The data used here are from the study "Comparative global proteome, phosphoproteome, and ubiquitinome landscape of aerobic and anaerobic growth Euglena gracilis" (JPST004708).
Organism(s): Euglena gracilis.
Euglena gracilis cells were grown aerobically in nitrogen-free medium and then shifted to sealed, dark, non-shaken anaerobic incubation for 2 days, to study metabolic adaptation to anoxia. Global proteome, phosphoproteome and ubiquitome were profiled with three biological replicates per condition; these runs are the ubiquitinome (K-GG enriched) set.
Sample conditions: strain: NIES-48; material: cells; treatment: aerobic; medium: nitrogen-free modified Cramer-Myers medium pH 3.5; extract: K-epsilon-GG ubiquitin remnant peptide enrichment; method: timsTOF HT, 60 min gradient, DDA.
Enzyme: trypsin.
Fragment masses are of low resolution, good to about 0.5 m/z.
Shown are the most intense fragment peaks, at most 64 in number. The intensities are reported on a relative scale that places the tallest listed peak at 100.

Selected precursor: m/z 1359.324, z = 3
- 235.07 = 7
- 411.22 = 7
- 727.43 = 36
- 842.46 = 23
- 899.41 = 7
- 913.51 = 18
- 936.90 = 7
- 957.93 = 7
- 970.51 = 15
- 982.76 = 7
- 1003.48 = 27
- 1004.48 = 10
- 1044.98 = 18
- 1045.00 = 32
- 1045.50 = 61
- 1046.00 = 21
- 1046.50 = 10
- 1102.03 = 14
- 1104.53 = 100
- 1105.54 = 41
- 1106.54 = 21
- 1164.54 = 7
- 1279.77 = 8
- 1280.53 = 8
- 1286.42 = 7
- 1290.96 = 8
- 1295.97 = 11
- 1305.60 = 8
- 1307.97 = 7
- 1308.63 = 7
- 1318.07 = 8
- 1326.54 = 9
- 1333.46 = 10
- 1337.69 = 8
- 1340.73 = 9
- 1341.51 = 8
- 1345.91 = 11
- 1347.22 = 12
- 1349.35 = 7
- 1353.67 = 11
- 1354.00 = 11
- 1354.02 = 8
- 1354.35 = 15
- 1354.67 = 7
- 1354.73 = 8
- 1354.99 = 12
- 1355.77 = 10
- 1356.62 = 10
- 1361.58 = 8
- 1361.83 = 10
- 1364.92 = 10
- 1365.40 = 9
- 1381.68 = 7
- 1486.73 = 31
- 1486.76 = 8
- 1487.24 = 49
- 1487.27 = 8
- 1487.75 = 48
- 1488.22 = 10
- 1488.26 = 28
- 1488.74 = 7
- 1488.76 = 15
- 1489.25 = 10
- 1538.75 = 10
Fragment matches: 727.43 -> y6; 842.46 -> y7; 913.51 -> y8; 970.51 -> y9; 1003.48 -> b9; 1004.48 -> b9 iso1; 1045.50 -> y20(2+); 1102.03 -> y21(2+); 1104.53 -> b10; 1105.54 -> b10 iso1; 1308.63 -> y25(2+); 1353.67 -> parent-H2O(3+); 1486.73 -> y28(2+)
Likeliest peptide: WLGPYSDALTPPYLNGELPGDYGWDSAGLGADPITLQR (confidence 0.60)
Precursor neutral mass: 4074.950 Da